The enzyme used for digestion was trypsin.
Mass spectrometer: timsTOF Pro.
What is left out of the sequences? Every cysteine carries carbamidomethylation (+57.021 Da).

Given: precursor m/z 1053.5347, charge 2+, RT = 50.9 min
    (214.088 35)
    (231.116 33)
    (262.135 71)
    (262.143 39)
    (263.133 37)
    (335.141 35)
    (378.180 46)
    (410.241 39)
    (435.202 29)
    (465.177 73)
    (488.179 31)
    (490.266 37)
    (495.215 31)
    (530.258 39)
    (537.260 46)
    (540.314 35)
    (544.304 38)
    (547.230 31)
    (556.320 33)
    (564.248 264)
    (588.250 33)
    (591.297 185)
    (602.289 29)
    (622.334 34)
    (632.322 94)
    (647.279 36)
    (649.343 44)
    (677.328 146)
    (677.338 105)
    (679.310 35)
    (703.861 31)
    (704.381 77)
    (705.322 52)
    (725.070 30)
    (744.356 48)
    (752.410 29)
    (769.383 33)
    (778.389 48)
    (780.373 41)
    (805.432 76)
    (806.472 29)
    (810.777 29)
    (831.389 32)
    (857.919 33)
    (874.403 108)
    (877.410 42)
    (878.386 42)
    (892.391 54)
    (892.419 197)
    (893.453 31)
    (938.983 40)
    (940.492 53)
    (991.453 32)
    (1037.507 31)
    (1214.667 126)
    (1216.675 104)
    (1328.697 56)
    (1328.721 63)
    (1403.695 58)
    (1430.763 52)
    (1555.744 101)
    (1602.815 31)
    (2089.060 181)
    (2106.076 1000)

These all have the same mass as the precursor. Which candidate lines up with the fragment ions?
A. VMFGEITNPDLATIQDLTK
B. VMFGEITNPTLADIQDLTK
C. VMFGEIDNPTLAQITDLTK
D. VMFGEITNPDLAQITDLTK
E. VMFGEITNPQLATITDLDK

E fits best. Matched ions (b and y): 9 for A, 9 for B, 5 for C, 9 for D and 13 for E.

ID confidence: very likely, 90%
Explained peaks: {"b2": 231.12, "y2": 262.14, "b3": 378.18, "int. PQLA": 410.24, "b4": 435.20, "int. MFGE": 465.18, "b5": 564.25, "y5": 591.30, "b6": 677.33, "y6": 704.38, "b7": 778.39, "y7": 805.43, "b8-H2O": 874.40, "b8": 892.42, "y11": 1214.67, "y12": 1328.70, "precursor": 2106.08}